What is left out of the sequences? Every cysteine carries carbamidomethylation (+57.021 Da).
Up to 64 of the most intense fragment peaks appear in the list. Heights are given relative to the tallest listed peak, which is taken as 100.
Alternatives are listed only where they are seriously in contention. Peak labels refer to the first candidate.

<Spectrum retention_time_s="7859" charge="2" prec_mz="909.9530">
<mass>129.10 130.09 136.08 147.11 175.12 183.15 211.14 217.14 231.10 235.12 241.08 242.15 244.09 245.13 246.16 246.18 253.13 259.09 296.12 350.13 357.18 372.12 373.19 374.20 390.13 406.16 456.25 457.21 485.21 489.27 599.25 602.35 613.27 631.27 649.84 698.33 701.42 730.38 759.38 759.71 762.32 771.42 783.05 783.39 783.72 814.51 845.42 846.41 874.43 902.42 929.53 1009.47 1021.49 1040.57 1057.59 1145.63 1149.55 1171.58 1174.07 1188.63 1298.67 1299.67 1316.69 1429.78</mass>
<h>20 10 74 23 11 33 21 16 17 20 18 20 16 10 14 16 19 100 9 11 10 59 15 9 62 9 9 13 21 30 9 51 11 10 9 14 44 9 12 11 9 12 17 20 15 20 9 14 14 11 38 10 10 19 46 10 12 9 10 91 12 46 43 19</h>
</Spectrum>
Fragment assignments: 259.09: b2; 1188.63: y10; 390.13: b3; 372.12: b3-H2O; 602.35: y5; 1057.59: y9; 1299.67: y11-NH3; 701.42: y6; 1316.69: y11; 929.53: y8; 489.27: y4; 147.11: y1; 485.21: b4-H2O; 814.51: y7; 129.10: y1-H2O; 242.15: internal LQ; 1040.57: y9-NH3; 1429.78: y12; 241.08: b2-H2O; 231.10: a2; 217.14: internal ML-CO; 244.09: internal QD; 246.18: y2; 373.19: internal MLQ; 1298.67: y11-H2O; 613.27: b5-H2O; 357.18: internal QDI; 130.09: y1-NH3; 245.13: internal ML; 631.27: b5; 649.84: y11-H2O++; 762.32: b6; 456.25: internal QDIV; 845.42: y14++
Candidate peptides:
1. EEMLQMQDIVLNEVK, 99%
Modified residues: none
Molecular formula: C77H131N19O27S2
Explained intensity: 67%
Backbone bonds with an ion: 13 of 14
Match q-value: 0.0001
Protein: DNA polymerase beta (POLB, P06746)
Protein positions: 153-167
Taxon: Homo sapiens
Residues the ladder does not order: N12-E13

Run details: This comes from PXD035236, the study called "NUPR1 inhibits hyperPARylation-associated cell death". Species: Homo sapiens. Enzyme: trypsin. Spectra from Q Exactive Plus, fragmentation method HCD.